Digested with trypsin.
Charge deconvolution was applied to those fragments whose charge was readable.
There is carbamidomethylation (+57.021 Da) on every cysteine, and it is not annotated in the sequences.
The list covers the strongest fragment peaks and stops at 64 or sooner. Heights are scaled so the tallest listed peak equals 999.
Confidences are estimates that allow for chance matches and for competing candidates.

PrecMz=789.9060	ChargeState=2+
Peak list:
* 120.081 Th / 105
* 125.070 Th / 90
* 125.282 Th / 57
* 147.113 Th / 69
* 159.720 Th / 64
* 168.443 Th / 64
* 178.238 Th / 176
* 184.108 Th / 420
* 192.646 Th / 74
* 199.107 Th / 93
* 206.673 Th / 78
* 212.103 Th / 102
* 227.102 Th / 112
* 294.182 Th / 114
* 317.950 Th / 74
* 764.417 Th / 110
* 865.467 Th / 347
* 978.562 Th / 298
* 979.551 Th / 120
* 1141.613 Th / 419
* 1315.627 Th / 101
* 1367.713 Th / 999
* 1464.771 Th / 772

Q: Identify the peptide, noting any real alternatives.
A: NPPEYLTLEDLFK [high]

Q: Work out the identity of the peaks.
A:
* 120.081 = immonium F
* 147.113 = y1
* 184.108 = a2
* 199.107 = int. PE-CO
* 212.103 = b2
* 227.102 = int. PE
* 294.182 = y2
* 764.417 = y6
* 865.467 = y7
* 978.562 = y8
* 1141.613 = y9
* 1367.713 = y11
* 1464.771 = y12

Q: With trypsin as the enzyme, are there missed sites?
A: Missed cleavages: none.

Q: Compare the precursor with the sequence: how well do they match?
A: Taking 789.9061 as the calculated m/z, the error equals -0.2 ppm.

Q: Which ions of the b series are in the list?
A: b2.